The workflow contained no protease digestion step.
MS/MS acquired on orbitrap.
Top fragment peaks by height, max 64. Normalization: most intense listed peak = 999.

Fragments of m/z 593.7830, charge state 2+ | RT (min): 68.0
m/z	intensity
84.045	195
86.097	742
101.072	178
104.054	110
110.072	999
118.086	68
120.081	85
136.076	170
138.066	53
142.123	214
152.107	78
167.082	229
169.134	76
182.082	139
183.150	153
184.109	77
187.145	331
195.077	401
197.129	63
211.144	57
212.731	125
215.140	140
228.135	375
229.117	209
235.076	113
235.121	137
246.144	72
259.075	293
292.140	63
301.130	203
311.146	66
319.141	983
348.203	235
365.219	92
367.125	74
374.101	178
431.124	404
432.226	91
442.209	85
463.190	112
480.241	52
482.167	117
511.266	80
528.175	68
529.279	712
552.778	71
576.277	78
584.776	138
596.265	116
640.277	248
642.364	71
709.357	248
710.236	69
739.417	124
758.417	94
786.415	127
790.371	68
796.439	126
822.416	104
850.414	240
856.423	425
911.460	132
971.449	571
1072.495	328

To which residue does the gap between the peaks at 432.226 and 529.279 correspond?
The spacing comes out at 97.053. That corresponds to proline (P), residue mass 97.053.

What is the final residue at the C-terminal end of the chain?
Residue: tyrosine (Y).

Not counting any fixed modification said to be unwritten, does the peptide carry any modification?
Yes, namely oxidation on M2.

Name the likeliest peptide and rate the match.
QM[+15.9949]DGPLPLHY (confidence 0.99)

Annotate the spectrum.
182.082 -> y1; 319.141 -> y2; 432.226 -> y3; 529.279 -> y4; 642.364 -> y5; 739.417 -> y6; 796.439 -> y7; 911.460 -> y8; 301.130 -> y2-H2O; 511.266 -> y4-H2O; 259.075 -> b2-NH3; 374.101 -> b3-NH3; 431.124 -> b4-NH3; 528.175 -> b5-NH3; 640.277 -> b6-H2O; 850.414 -> b8-H2O; 101.072 -> a1; 584.776 -> prec-H2O²⁺; 183.150 -> int(PL-CO); 211.144 -> int(PL); 348.203 -> int(PLH); 365.219 -> int(GPLP); 84.045 -> immonium Q-NH3; 86.097 -> immonium L/I; 104.054 -> immonium M; 110.072 -> immonium H; 136.076 -> immonium Y

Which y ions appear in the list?
y1, y2, y3, y4, y5, y6, y7 and y8.